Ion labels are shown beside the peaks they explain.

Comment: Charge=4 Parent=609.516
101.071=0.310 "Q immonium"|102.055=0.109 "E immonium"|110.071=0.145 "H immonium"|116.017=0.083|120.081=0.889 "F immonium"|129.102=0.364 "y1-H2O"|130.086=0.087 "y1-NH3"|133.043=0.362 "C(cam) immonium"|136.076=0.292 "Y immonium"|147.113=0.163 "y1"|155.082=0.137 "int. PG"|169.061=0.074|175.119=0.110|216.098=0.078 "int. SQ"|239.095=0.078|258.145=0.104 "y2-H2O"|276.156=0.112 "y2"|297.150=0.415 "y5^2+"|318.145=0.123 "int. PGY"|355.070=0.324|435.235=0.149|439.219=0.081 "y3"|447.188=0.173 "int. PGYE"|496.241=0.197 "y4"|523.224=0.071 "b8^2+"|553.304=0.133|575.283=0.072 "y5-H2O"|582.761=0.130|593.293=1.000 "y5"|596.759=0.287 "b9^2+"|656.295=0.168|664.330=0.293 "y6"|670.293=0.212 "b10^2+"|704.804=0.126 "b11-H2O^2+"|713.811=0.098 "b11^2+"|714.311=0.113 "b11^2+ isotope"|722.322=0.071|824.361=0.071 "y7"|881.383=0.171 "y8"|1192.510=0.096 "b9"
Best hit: IN[+0.9840]HC[+57.0215]KFDEFFSQGC[+57.0215]APGYEK [90%]
Calculated monoisotopic mass: 2434.0358 Da; Intensity explained: 84%; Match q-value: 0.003; Stretches of unproven order: I1-E8

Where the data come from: In terms of species, the sample is from Mus musculus. Experimental condition: material: blood plasma. The sample was digested using trypsin. Fragment ions were generated by HCD.